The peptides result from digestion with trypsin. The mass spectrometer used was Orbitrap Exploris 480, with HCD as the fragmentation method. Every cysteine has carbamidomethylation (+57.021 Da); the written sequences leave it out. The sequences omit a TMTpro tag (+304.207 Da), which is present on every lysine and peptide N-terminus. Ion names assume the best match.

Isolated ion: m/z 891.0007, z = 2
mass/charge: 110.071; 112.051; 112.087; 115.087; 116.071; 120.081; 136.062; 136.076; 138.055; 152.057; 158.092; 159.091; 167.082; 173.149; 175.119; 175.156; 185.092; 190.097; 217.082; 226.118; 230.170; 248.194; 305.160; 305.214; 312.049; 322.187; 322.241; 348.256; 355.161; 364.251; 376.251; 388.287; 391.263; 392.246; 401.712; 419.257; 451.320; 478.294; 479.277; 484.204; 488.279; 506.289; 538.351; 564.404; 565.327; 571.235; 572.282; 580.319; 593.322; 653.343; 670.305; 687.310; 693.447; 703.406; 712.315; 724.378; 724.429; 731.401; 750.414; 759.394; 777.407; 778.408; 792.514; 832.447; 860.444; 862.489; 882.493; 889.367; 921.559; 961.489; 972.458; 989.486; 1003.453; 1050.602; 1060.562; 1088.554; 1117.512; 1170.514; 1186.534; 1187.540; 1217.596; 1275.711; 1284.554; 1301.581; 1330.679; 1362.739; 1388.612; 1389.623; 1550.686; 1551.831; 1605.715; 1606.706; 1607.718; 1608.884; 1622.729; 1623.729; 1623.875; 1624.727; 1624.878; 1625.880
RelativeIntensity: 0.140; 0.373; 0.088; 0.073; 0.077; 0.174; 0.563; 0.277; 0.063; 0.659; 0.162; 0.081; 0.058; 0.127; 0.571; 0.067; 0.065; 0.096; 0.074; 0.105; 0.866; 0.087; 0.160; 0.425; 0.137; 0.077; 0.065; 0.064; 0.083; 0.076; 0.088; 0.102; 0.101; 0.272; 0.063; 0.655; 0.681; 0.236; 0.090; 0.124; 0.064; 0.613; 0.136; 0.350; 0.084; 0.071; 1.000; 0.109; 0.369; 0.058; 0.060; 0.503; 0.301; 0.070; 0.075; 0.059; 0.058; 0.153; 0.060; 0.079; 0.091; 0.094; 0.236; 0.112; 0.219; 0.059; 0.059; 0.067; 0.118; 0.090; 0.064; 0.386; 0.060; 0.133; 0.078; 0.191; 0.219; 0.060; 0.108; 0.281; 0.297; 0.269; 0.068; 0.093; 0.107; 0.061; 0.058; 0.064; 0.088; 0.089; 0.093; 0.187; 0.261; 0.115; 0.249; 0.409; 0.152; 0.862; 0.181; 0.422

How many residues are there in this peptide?
Residue count: 10.

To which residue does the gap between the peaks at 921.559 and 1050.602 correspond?
The residue mass of glutamate (E) is 129.043, which matches the gap of 129.043.

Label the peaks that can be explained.
y1 at 451.320; y2 at 564.404; y3 at 693.447; y4 at 792.514; y5 at 921.559; y6 at 1050.602; y8 at 1275.711; y9 at 1362.739; b1 at 419.257; b2 at 506.289; b4 at 731.401; b5 at 860.444; b6 at 989.486; b7 at 1088.554; b8 at 1217.596; b9 at 1330.679; b2-18 at 488.279; b6-17 at 972.458; a1 at 391.263; a2 at 478.294; a4 at 703.406; a5 at 832.447; a6 at 961.489; a7 at 1060.562; p-17^2 at 882.493; int PQE at 355.161; int PQEE at 484.204; int PQEEVE at 712.315; cleaved tag at 305.214

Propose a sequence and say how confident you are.
NSPQEEVELK
Reliability: 99%
Not ruled out: none close
Further peaks fit a co-eluting peptide: SSNPSISDDSYFR (2+), giving y1 at 175.119; y2 at 322.187; b2 at 479.277; y4 at 572.282; b3 at 593.322; y5 at 687.310; b5 at 777.407; y7 at 889.367; y10 at 1186.534